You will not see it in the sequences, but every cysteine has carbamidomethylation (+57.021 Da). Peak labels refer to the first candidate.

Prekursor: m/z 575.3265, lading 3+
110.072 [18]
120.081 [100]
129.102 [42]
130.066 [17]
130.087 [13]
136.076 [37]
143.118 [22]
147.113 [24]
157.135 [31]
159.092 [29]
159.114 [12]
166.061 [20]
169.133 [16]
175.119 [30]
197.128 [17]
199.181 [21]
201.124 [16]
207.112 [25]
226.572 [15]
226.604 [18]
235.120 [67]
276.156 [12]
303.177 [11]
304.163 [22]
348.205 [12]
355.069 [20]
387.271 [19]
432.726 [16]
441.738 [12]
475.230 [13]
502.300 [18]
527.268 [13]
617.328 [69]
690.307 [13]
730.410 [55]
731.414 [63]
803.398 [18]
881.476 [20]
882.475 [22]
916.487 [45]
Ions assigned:
y(1) +R 175.119
y(3) +LV 387.271
y(4) +D 502.300
y(5) +D 617.328
y(6) +L 730.410
b(2) +PV 197.128
b(8) 881.476
b(8)-NH3++ 432.726
a(2) 169.133
b(8) isotope 882.475
Hits: {"PVKLEAENILDDLVR": "high"}
PTMs: none
Precursor mass error: +3.5 ppm
Intensity explained: 27%
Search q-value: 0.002
Neutral mass: 1722.958 Da
Termini: one end was not made by the enzyme
Order not shown by the fragments: P1-V2, K3-N8, L13-V14

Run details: The biological material was derived from Arabidopsis thaliana. The protease here was trypsin. Fragmentation: HCD; instrument: Orbitrap Exploris 240.